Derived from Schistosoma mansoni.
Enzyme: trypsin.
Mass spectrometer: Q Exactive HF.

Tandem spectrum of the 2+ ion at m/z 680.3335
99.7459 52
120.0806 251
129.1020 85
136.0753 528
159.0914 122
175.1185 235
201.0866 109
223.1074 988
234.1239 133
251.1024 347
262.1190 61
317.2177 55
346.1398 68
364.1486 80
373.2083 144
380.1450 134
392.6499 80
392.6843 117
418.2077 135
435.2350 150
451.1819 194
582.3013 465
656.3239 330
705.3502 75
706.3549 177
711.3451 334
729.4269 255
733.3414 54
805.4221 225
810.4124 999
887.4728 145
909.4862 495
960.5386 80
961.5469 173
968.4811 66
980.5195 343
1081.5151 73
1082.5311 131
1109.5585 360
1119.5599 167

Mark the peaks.
175.1185: y1+ +R | 435.2350: y3+ +PY | 582.3013: y4+ +F | 711.3451: y5+ +E | 810.4124: y6+ +V | 909.4862: y7+ +V | 980.5195: y8+ +A | 1109.5585: y9+ +E | 251.1024: b2+ +SY | 380.1450: b3+ +E | 451.1819: b4+ +A | 418.2077: y3-NH3+ | 223.1074: a2+ | 201.0866: int EA | 346.1398: int YEA-H2O | 364.1486: int YEA | 120.0806: Imm-F | 136.0753: Imm-Y

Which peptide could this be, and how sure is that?
SYEAVVEFPYR, near certain, 99%

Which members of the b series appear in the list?
b2, b3 and b4.